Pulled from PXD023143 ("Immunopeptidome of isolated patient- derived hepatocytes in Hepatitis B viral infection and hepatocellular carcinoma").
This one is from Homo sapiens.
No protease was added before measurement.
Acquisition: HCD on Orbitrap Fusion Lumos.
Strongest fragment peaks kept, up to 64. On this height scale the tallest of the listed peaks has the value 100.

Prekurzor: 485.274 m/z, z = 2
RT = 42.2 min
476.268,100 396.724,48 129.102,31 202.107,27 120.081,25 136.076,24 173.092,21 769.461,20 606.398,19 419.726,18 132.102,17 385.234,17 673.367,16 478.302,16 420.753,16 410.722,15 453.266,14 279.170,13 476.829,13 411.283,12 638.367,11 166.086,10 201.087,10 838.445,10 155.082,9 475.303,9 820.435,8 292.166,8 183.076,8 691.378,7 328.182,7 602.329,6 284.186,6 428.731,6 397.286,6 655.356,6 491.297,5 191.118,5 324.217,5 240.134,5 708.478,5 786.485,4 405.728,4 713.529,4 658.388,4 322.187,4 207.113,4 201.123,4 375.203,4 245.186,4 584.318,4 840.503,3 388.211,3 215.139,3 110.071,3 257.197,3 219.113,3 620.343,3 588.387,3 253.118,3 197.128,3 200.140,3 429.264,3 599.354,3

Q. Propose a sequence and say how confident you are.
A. EAYKKAFL, probability 99%

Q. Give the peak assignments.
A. immonium F = 120.08, y1+ = 132.10, immonium Y = 136.08, a2+ = 173.09, b2-H2O+ = 183.08, int. AF-CO = 191.12, int. KA = 200.14, b2+ = 201.09, int. AF = 219.11, int. KK = 257.20, y2+ = 279.17, int. YK = 292.17, y6++ = 385.23, b7-H2O++ = 410.72, b7++ = 419.73, y7++ = 420.75, int. KKAF = 475.30, p-H2O++ = 476.27, y4+ = 478.30, int. AYKK = 491.30, b5-H2O+ = 602.33, y5+ = 606.40, b5+ = 620.34, b6-H2O+ = 673.37, b6+ = 691.38, y6+ = 769.46, b7-H2O+ = 820.44, b7+ = 838.45, y7+ = 840.50

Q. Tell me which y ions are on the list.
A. y1, y2, y4, y5, y6 and y7.